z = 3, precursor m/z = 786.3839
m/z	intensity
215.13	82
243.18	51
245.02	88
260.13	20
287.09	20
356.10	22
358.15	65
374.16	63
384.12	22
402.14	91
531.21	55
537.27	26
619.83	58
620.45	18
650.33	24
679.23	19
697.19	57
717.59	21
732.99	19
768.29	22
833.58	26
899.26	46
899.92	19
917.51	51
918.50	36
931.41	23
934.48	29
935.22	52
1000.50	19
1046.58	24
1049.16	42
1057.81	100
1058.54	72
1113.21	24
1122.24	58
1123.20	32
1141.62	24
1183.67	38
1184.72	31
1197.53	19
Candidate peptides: none found

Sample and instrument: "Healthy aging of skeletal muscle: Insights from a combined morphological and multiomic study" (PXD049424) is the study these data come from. The biological source of the sample is Homo sapiens. The proteins had been digested by trypsin. Acquired on Orbitrap Fusion Lumos with HCD. The fragment scans are low resolution (about ±0.5 m/z).